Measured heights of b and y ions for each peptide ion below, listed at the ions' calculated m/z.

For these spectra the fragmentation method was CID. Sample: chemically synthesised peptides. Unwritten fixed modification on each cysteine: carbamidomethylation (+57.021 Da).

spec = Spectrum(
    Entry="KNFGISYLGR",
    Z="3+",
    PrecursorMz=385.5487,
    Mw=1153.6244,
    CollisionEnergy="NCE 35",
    data={
    173.116: (7, "y_3^2"),
    175.119: (3, "y_1"),
    232.140: (85, "y_2"),
    243.145: (3, "b_2"),
    254.648: (39, "y_4^2"),
    280.663: (9, "b_5^2"),
    298.164: (100, "y_5^2"),
    324.179: (55, "b_6^2"),
    345.224: (78, "y_3"),
    354.706: (2, "y_6^2"),
    383.216: (4, "y_7^2"),
    405.711: (31, "b_7^2"),
    447.235: (33, "b_4"),
    456.751: (14, "y_8^2"),
    462.253: (73, "b_8^2"),
    490.764: (2, "b_9^2"),
    508.288: (45, "y_4"),
    560.319: (69, "b_5"),
    595.320: (35, "y_5"),
    647.351: (20, "b_6"),
    810.414: (16, "b_7")
}
)

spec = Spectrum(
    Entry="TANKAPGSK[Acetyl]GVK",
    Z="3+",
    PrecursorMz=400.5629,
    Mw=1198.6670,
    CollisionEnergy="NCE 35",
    data={
    173.092: (11, "b_2"),
    243.637: (2, "b_5^2"),
    280.674: (1, "y_5^2"),
    292.164: (2, "b_6^2"),
    303.203: (2, "y_3"),
    320.674: (1, "b_7^2"),
    357.711: (12, "y_7^2"),
    364.190: (1, "b_8^2"),
    393.229: (1, "y_8^2"),
    415.230: (2, "b_4"),
    449.243: (1, "b_9^2"),
    457.277: (4, "y_9^2"),
    473.308: (1, "y_4"),
    477.754: (3, "b_10^2"),
    486.267: (6, "b_5"),
    514.298: (100, "y_10^2"),
    527.288: (2, "b_11^2"),
    549.817: (14, "y_11^2"),
    560.340: (2, "y_5"),
    617.362: (3, "y_6"),
    714.414: (5, "y_7"),
    785.452: (2, "y_8")
}
)

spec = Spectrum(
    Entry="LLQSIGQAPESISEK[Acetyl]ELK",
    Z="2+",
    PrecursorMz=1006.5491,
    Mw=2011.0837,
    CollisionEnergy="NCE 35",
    data={
    355.234: (1, "b_3"),
    442.266: (2, "b_4"),
    552.793: (3, "y_9^2"),
    555.350: (3, "b_5"),
    559.345: (3, "y_4"),
    612.372: (2, "b_6"),
    688.388: (2, "y_5"),
    740.430: (5, "b_7"),
    775.420: (18, "y_6"),
    811.467: (20, "b_8"),
    812.433: (4, "b_15^2"),
    829.436: (2, "y_15^2"),
    888.504: (2, "y_7"),
    893.465: (8, "y_16^2"),
    975.536: (7, "y_8"),
    1037.563: (2, "b_10"),
    1104.578: (1, "y_9"),
    1201.631: (100, "y_10"),
    1237.679: (5, "b_12"),
    1272.668: (37, "y_11"),
    1400.727: (8, "y_12"),
    1453.753: (2, "b_14"),
    1457.748: (49, "y_13"),
    1570.832: (3, "y_14"),
    1623.859: (2, "b_15"),
    1657.864: (5, "y_15"),
    1752.901: (1, "b_16")
}
)

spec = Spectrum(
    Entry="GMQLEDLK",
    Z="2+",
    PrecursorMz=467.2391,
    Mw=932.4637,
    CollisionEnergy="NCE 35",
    data={
    147.113: (5, "y_1"),
    189.069: (25, "b_2"),
    260.197: (27, "y_2"),
    317.128: (28, "b_3"),
    373.208: (100, "y_6^2"),
    375.224: (21, "y_3"),
    430.212: (21, "b_4"),
    438.728: (10, "y_7^2"),
    504.266: (39, "y_4"),
    559.254: (10, "b_5"),
    617.350: (87, "y_5"),
    674.281: (16, "b_6"),
    745.409: (87, "y_6"),
    787.365: (12, "b_7")
}
)

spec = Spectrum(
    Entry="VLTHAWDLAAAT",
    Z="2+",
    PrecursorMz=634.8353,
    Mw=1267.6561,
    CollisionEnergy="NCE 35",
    data={
    191.103: (1, "y_2"),
    262.140: (1, "y_3"),
    333.177: (1, "y_4"),
    504.269: (6, "b_9^2"),
    539.788: (57, "b_10^2"),
    561.288: (16, "y_6"),
    575.306: (100, "b_11^2"),
    708.383: (3, "b_6"),
    823.410: (2, "b_7"),
    936.494: (7, "b_8"),
    1007.531: (13, "b_9"),
    1078.568: (19, "b_10"),
    1149.605: (2, "b_11")
}
)

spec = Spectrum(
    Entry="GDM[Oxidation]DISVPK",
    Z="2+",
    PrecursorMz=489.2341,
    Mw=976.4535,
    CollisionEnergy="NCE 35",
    data={
    147.113: (3, "y_1"),
    173.056: (2, "b_2"),
    215.637: (1, "y_4^2"),
    244.166: (100, "y_2"),
    272.179: (1, "y_5^2"),
    320.091: (7, "b_3"),
    343.234: (15, "y_3"),
    403.210: (39, "y_7^2"),
    430.266: (35, "y_4"),
    435.118: (6, "b_4"),
    460.723: (5, "y_8^2"),
    543.350: (8, "y_5"),
    548.202: (17, "b_5"),
    635.234: (11, "b_6"),
    658.377: (21, "y_6"),
    734.303: (52, "b_7"),
    805.412: (8, "y_7"),
    831.355: (4, "b_8")
}
)

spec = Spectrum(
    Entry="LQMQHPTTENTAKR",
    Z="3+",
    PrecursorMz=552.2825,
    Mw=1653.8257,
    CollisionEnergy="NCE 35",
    data={
    242.150: (10, "b_2"),
    295.174: (2, "y_5^2"),
    373.190: (1, "b_3"),
    374.251: (1, "y_3"),
    501.249: (1, "b_4"),
    509.270: (29, "y_9^2"),
    533.753: (1, "b_9^2"),
    577.799: (12, "y_10^2"),
    589.342: (2, "y_5"),
    638.308: (3, "b_5"),
    641.829: (7, "y_11^2"),
    707.349: (100, "y_12^2"),
    771.378: (7, "y_13^2"),
    819.432: (1, "y_7"),
    1017.532: (4, "y_9")
}
)

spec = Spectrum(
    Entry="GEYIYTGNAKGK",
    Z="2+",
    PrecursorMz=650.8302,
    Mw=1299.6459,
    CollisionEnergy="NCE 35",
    data={
    204.134: (4, "y_2"),
    332.229: (1, "y_3"),
    350.135: (43, "b_3"),
    419.725: (2, "y_8^2"),
    463.219: (21, "b_4"),
    476.267: (2, "y_9^2"),
    517.309: (12, "y_5"),
    549.267: (8, "b_10^2"),
    557.798: (28, "y_10^2"),
    574.331: (48, "y_6"),
    577.777: (3, "b_11^2"),
    622.320: (11, "y_11^2"),
    626.282: (17, "b_5"),
    675.378: (54, "y_7"),
    727.330: (15, "b_6"),
    784.351: (3, "b_7"),
    838.442: (100, "y_8"),
    951.526: (21, "y_9"),
    1097.526: (12, "b_10"),
    1114.589: (4, "y_10"),
    1154.548: (4, "b_11")
}
)

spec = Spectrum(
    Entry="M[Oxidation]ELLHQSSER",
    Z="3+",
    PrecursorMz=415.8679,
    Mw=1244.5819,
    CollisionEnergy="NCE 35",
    data={
    277.085: (16, "b_2"),
    304.162: (16, "y_2"),
    320.660: (8, "b_5^2"),
    372.175: (24, "y_6^2"),
    384.689: (12, "b_6^2"),
    390.169: (16, "b_3"),
    391.194: (8, "y_3"),
    428.717: (60, "y_7^2"),
    478.226: (16, "y_4"),
    485.259: (100, "y_8^2"),
    549.781: (32, "y_9^2"),
    606.284: (12, "y_5"),
    640.312: (8, "b_5")
}
)

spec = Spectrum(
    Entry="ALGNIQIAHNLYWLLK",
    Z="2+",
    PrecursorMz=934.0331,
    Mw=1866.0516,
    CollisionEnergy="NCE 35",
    data={
    356.193: (6, "b_4"),
    373.281: (11, "y_3"),
    469.277: (10, "b_5"),
    559.360: (25, "y_4"),
    579.327: (5, "y_9^2"),
    597.336: (8, "b_6"),
    654.857: (8, "b_12^2"),
    699.898: (3, "y_11^2"),
    710.420: (10, "b_7"),
    722.424: (19, "y_5"),
    747.896: (36, "b_13^2"),
    756.440: (16, "y_12^2"),
    781.457: (10, "b_8"),
    804.438: (46, "b_14^2"),
    813.462: (11, "y_13^2"),
    835.508: (11, "y_6"),
    841.972: (57, "y_14^2"),
    860.980: (16, "b_15^2"),
    898.515: (13, "y_15^2"),
    918.516: (25, "b_9"),
    949.551: (32, "y_7"),
    1032.558: (10, "b_10"),
    1086.609: (65, "y_8"),
    1145.643: (22, "b_11"),
    1157.647: (100, "y_9"),
    1270.731: (52, "y_10"),
    1308.706: (54, "b_12"),
    1398.789: (49, "y_11"),
    1494.785: (27, "b_13"),
    1511.873: (6, "y_12"),
    1607.869: (32, "b_14"),
    1625.916: (2, "y_13"),
    1720.953: (14, "b_15")
}
)